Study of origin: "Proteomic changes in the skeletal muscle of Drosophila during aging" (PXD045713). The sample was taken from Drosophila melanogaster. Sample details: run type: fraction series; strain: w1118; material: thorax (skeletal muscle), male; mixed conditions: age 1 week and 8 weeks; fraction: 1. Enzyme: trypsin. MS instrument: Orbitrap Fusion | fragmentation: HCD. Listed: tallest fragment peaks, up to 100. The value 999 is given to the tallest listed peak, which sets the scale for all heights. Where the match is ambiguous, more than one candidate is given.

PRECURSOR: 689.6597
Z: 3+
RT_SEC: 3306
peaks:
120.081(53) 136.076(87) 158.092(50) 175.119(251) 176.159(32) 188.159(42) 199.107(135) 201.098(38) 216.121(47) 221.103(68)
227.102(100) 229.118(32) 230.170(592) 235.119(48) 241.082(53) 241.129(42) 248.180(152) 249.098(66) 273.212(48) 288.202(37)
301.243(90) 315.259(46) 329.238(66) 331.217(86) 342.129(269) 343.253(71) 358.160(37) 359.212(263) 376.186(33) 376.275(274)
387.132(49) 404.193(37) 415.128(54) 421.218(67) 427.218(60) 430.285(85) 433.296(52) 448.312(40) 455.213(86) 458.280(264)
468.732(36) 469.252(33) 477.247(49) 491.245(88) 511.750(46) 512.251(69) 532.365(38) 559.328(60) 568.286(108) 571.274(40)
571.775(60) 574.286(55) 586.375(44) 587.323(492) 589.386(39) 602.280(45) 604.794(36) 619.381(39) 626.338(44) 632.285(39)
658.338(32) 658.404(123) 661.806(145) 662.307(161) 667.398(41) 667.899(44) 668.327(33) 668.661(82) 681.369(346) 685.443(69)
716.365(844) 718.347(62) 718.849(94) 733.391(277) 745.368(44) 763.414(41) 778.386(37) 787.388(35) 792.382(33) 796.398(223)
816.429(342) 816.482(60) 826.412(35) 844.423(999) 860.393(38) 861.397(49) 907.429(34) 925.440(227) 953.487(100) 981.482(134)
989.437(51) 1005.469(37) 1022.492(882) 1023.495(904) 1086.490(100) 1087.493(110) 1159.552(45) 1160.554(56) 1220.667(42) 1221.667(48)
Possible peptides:
1. (tmt)-EVEEQHPEDLFYM(ox)R, probability 0.99
Modified residues: a TMT 6/10/11-plex tag on the N-terminus and oxidation on M13
Calculated mass: 2065.9618 Da
Intensity explained: 72%
Bond coverage: 11 of 13
Residues whose order the peaks leave open: F11-M13
Assignments: y1 (175.119), y4 (632.285), y5 (745.368), y6 (860.393), y7 (989.437), y8 (1086.490), b1 (359.212), b2 (458.280), b3 (587.323), b4 (716.365), b5 (844.423), b6 (981.482), b6^2 (491.245), b9^2 (661.806), b10^2 (718.347), y1-NH3 (158.092), y3-CH4SO (421.218), y4-CH4SO (568.286), y5-CH4SO (681.369), y6-CH4SO (796.398), y7-CH4SO (925.440), y8-CH4SO (1022.492), y9-CH4SO (1159.552), b5-H2O (826.412), a1 (331.217), a2 (430.285), a3 (559.328), a5 (816.429), a6 (953.487), precursor-CH4SO^3 (668.327), int PED (342.129), int VEE (358.160), int DLF (376.186), int PEDL (455.213), int PEDLF (602.280), imm. F (120.081), imm. Y (136.076), whole tag (230.170), b9^2 13C (662.307), b10^2 13C (718.849), y8-CH4SO 13C (1023.495), y8 13C (1087.493), y9-CH4SO 13C (1160.554)